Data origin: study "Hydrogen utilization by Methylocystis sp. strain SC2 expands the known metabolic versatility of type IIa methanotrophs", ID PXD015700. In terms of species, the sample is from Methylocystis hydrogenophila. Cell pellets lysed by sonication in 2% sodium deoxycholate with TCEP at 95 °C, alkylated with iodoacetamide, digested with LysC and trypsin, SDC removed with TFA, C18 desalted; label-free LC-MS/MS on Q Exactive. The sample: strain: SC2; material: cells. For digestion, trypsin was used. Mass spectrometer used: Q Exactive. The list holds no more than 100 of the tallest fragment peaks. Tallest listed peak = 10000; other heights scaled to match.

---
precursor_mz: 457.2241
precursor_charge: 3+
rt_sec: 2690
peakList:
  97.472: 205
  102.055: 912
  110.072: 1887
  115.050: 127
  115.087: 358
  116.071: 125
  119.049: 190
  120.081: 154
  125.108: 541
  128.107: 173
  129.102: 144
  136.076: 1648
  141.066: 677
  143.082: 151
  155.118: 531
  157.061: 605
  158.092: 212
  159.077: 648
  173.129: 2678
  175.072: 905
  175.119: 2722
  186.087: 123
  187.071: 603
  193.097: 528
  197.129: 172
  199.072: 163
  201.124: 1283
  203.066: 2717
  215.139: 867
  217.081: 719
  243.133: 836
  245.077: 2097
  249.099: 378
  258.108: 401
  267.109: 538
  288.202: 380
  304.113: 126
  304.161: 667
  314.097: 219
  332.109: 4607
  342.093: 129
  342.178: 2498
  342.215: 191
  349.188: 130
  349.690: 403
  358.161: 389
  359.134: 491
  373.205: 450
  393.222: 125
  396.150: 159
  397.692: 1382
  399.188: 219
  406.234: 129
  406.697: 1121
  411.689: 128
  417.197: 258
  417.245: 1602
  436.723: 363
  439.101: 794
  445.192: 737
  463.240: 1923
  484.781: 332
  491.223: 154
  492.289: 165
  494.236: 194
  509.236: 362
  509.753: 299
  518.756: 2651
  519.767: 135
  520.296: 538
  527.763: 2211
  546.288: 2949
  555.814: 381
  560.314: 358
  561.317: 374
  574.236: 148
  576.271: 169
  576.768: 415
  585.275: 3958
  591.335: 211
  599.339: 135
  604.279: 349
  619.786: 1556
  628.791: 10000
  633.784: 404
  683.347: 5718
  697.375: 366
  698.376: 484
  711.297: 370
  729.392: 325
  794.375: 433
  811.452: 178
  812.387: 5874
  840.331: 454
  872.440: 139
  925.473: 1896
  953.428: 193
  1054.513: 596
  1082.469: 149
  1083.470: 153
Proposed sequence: ISDEIVDEFFR [90%]
PTMs: none; Elemental formula: C62H92N14O21; Intensity explained: 61%; Backbone bonds with an ion: 6 of 10; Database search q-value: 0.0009; Observed mass: 1368.650 Da; Residues whose order the peaks leave open: V6-F10
Peak labels: {"y(1) +R": 175.12, "y(6)": 812.39, "y(6)²⁺": 406.70, "y(7) +I": 925.47, "y(7)²⁺": 463.24, "y(8) +E": 1054.51, "y(8)²⁺": 527.76, "y(9)²⁺ +D": 585.28, "y(10)²⁺ +S": 628.79, "b(2) +IS": 201.12, "b(4) +DE": 445.19, "y(1)-NH3": 158.09, "y(6)-H2O": 794.38, "y(6)-H2O²⁺": 397.69, "y(8)-H2O²⁺": 518.76, "y(9)-H2O²⁺": 576.27, "y(9)-NH3²⁺": 576.77, "y(10)-H2O²⁺": 619.79, "a(2)": 173.13, "a(4)": 417.20, "int(SD-CO)": 175.07, "int(SD)": 203.07, "int(EI-CO)": 215.14, "int(DE-CO)": 217.08, "int(EI)": 243.13, "int(DE)": 245.08, "int(SDE-H2O)": 314.10, "int(SDE)": 332.11, "int(DEI)": 358.16, "immonium E": 102.06, "immonium F": 120.08}